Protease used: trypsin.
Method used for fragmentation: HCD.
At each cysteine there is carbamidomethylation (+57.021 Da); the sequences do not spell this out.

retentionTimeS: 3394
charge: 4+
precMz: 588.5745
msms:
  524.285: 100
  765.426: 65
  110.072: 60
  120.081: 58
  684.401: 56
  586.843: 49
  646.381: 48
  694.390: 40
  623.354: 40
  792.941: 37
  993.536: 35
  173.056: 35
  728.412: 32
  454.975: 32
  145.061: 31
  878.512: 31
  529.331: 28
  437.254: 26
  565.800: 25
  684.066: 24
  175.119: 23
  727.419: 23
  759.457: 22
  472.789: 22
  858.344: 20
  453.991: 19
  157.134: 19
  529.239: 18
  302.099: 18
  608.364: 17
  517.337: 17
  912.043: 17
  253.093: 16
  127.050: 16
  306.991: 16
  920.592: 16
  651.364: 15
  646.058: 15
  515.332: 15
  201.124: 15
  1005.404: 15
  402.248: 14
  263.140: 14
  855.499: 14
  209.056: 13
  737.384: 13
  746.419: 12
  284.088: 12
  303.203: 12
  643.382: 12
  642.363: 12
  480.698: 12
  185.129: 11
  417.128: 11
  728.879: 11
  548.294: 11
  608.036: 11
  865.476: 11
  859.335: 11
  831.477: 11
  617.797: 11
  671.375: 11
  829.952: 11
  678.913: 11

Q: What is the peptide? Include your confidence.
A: DGEDIILRVPIHDIAAVSYVR, probability 99%

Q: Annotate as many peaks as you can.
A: 175.119 y1, 437.254 y3, 524.285 y4, 623.354 y5, 694.390 y6, 765.426 y7, 878.512 y8, 993.536 y9, 565.800 y10++, 608.036 y16+++, 684.066 y18+++, 173.056 b2, 302.099 b3, 417.128 b4, 737.384 b13++, 284.088 b3-H2O, 728.879 b13-NH3++, 145.061 a2, 157.134 internal IA-CO, 185.129 internal IA, 253.093 internal HD, 263.140 internal YV, 110.072 imm H, 684.401 y18+++ isotope
Another precursor seems to contribute: DSQHFENFLETIGVK [z=3] - 303.203 y3, 517.337 y5, 646.381 y6, 858.344 b7, 1005.404 b8